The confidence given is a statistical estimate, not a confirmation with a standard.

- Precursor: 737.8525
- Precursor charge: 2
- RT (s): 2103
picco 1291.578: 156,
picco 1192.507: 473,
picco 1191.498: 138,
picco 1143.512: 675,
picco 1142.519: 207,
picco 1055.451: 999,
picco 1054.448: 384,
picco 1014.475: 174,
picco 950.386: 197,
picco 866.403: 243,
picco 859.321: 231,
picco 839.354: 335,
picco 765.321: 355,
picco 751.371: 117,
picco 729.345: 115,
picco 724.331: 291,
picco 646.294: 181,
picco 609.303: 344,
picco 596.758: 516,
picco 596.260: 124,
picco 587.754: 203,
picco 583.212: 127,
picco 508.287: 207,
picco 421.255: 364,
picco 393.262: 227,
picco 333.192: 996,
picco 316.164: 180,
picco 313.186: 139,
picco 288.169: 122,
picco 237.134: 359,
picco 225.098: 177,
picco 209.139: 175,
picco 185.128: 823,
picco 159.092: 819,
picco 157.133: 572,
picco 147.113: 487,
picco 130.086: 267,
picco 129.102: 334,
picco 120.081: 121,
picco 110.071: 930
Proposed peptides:
  AIVHSQN(deam)DFEWK | very high, 99%
Elemental formula: C67H95N17O21
Mass error: +1.1 ppm
Stretches of unproven order: A1-I2, F9-E10
Peak assignments: 333.192 is y2, 110.071 is immonium H, 185.128 is b2, 159.092 is immonium W, 157.133 is a2, 147.113 is y1, 1054.448 is y8, 421.255 is b4, 237.134 is VH internal, 609.303 is y4, 839.354 is y6, 129.102 is y1-18, 724.331 is y5, 130.086 is y1-17, 866.403 is b8, 393.262 is a4, 1142.519 is b10, 508.287 is b5, 950.386 is y7-17, 316.164 is y2-17, 225.098 is HS internal, 209.139 is VH-28 internal, 1191.498 is y9, 596.260 is y9^2, 120.081 is immonium F, 751.371 is b7, 729.345 is precursor-17^2

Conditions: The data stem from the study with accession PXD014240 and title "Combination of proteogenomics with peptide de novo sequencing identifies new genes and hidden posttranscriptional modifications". Organism(s): Sordaria macrospora. The digest was prepared with trypsin.